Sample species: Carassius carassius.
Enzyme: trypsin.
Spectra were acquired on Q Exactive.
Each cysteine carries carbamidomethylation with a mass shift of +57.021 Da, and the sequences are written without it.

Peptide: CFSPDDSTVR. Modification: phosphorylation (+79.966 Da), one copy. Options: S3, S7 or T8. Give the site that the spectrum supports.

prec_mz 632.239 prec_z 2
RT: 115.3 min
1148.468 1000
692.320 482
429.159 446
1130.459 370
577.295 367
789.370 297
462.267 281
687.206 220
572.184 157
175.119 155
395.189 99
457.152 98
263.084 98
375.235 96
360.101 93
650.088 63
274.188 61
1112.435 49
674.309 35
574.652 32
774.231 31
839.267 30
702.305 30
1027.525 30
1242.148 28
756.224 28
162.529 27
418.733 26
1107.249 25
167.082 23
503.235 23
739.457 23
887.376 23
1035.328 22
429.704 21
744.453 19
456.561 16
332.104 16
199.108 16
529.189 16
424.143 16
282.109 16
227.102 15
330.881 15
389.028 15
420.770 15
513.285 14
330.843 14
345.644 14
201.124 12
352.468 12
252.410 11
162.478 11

The modification is placed on S3, which gives CFS[Phospho]PDDSTVR. Looking at y5 at 577.295, y6 at 692.320 and y7 at 789.370, the match is with S3, not with S7. The observation of y5 at 577.295, y6 at 692.320 and y7 at 789.370 is consistent with S3 and inconsistent with T8.

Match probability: 99%
Ion assignments:
175.119 y1
274.188 y2
375.235 y3
395.189 y7++
429.704 y8-H3PO4++
462.267 y4
503.235 y9-H3PO4++
577.295 y5
674.309 y6-H2O
692.320 y6
789.370 y7